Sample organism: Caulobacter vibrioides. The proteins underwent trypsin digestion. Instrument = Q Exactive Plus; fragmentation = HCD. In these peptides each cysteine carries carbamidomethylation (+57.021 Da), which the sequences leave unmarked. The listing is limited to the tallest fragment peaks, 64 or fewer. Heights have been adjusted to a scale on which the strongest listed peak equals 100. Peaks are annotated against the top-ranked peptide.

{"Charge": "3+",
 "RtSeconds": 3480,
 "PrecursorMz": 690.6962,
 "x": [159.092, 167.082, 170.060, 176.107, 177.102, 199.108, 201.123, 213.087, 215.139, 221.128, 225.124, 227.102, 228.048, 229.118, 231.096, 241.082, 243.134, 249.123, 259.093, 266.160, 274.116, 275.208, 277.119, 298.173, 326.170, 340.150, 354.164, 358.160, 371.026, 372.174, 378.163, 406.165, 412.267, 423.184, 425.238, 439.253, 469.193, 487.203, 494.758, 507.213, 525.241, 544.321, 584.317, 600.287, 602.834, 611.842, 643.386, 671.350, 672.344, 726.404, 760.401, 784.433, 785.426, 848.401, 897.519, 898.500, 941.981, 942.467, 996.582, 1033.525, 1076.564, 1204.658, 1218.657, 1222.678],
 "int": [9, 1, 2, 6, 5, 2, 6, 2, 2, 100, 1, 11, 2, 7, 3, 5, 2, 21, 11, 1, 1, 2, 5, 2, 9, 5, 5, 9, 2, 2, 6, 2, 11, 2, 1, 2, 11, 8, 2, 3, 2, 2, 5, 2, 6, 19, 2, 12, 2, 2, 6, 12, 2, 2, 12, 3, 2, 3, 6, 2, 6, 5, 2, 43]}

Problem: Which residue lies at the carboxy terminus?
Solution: The residue is lysine (K).

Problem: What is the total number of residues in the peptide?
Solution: The peptide has 18 residues.

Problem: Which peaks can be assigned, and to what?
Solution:
m/z 275.208: y2
m/z 412.267: y3
m/z 584.317: y5
m/z 671.350: y6
m/z 784.433: y7
m/z 897.519: y8
m/z 996.582: y9
m/z 1222.678: y11
m/z 611.842: y11++
m/z 249.123: b2
m/z 378.163: b3
m/z 507.213: b4
m/z 848.401: b7
m/z 1204.658: y11-H2O
m/z 602.834: y11-H2O++
m/z 221.128: a2
m/z 199.108: int(PE-CO)
m/z 201.123: int(LS)
m/z 215.139: int(EL-CO)
m/z 225.124: int(EL-H2O)
m/z 227.102: int(PE)
m/z 229.118: int(LD)
m/z 231.096: int(EE-CO)
m/z 241.082: int(EE-H2O)
m/z 243.134: int(EL)
m/z 259.093: int(EE)
m/z 266.160: int(HK)
m/z 277.119: int(FE)
m/z 326.170: int(DIP)
m/z 340.150: int(ELD-H2O)
m/z 354.164: int(EEL-H2O)
m/z 358.160: int(ELD)
m/z 372.174: int(EEL)
m/z 439.253: int(LDIP)
m/z 487.203: int(EELD)

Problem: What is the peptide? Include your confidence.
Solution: TFEELDIPEVLLSGDHKK
Certainty: 0.99